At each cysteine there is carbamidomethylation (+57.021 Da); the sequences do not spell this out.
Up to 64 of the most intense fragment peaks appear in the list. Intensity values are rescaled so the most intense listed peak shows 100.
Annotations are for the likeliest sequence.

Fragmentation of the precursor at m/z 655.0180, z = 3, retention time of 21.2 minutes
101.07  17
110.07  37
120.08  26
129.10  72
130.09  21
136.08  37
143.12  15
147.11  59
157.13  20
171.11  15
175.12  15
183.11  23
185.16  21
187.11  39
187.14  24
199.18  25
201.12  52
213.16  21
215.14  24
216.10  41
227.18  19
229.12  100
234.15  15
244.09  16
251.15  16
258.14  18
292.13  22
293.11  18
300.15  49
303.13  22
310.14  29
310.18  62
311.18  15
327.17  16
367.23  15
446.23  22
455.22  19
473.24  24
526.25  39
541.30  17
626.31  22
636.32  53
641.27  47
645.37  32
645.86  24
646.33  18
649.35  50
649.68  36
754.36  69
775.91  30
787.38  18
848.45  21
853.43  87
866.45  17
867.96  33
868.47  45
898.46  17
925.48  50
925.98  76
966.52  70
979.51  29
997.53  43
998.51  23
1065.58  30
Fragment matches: 147.11 (y1+) | 310.18 (y2+) | 526.25 (y4+) | 641.27 (y5+) | 754.36 (y6+) | 853.43 (y7+) | 966.52 (y8+) | 1065.58 (y9+) | 775.91 (y13++) | 867.96 (y15++) | 925.48 (y16++) | 229.12 (b2+) | 300.15 (b3+) | 898.46 (b8+) | 997.53 (b9+) | 129.10 (y1-H2O+) | 130.09 (y1-NH3+) | 979.51 (b9-H2O+) | 201.12 (a2+) | 185.16 (int(VL-CO)) | 213.16 (int(VL)) | 216.10 (int(NE-CO)) | 244.09 (int(NE)) | 136.08 (imm Y) | 925.98 (y16++ 13C)
Peptide candidates: {"IDALNENKVLVLDTDYK": "99%"}
Formula: C87H143N21O30
Calculated mass: 1962.0310 Da
Explained intensity: 56%
Cleavages seen: 12 of 16
Taxon: Bos taurus
Order not shown by the fragments: N5-K8, T14-D15

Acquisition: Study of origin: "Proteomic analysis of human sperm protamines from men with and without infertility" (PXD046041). In terms of species, the sample is from Homo sapiens. Conditions of this sample: material: sperm; extract: acid-extracted protamines, gel bands of protamine 1 and 2. Protease: trypsin. The spectra were recorded on Orbitrap Fusion Lumos.